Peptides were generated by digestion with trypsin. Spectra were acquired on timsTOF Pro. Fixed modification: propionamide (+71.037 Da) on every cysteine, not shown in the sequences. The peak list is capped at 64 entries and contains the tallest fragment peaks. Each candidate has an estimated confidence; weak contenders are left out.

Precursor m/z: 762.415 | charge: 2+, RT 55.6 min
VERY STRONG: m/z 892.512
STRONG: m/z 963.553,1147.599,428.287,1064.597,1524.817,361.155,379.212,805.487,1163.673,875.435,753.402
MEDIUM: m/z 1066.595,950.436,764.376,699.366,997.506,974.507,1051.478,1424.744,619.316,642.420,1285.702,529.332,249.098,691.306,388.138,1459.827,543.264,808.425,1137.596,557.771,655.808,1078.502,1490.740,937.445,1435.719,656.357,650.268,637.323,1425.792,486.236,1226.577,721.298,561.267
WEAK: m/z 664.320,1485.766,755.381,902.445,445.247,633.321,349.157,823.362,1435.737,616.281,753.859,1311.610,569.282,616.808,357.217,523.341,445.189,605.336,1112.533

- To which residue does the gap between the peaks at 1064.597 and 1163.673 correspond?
  The spacing of 99.076 matches valine (V), whose residue mass is 99.068.

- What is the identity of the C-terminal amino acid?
  Lysine [K].

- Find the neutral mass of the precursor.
  Taking the proton mass 1.00728 off the m/z and then multiplying by 2 gives 1522.815 Da.

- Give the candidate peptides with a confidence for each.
  VNM(+15.99)VTASYITPALK 0.99

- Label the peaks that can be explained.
  y(8) 892.512, y(9) 963.553, y(4) 428.287, y(10) 1064.597, b(3) 361.155, y(7) 805.487, y(11) 1163.673, precursor-H2O^2 753.402, y(13) 1424.744, y(6) 642.420, y(5) 529.332, b(5)-H2O 543.264, b(5) 561.267